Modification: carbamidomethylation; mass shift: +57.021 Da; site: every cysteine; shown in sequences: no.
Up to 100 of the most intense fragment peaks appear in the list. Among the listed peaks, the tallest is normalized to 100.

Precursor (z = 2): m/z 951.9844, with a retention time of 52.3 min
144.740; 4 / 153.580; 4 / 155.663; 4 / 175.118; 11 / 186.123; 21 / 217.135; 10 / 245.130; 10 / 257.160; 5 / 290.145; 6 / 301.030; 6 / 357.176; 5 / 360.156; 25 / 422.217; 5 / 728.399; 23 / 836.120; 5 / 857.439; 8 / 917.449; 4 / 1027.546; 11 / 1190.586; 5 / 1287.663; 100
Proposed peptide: LMDAGKPYGIEPIGSQAR
ID confidence: good, 90%
Other candidates: n/a
Modified residues: none | Elemental formula: C83H135N23O26S | Calculated monoisotopic mass: 1901.9669 Da | Error: -6.7 ppm | Protein: Putative Aminomethyltransferase, glycine cleavage system T protein (NITMOv2_0944, A0A0K2G8U3) | Residues: 224-241 | Organism: Nitrospira moscoviensis | Neutral mass: 1901.954 Da
Explained peaks:
ion	m/z
y1	175.118
y7	728.399
y8	857.439
y10	1027.546
y12	1287.663
b2	245.130
b3	360.156
a2	217.135
GK internal	186.123
AGK internal	257.160

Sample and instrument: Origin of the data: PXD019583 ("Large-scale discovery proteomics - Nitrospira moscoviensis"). Sample: Nitrospira moscoviensis. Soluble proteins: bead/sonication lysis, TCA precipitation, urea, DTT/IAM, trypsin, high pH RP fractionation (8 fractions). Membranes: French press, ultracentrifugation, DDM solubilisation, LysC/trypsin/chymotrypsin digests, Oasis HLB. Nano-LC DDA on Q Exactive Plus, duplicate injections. The sample: run type: fraction series; strain: M-1; genome: NZ_CP011801.1; material: cells; medium: NOB mineral salts medium with nitrite; setting: membrane bioreactor, steady state; extract: soluble protein fraction, high pH reversed-phase fractionated; fraction: high pH fraction 5. enzyme=trypsin.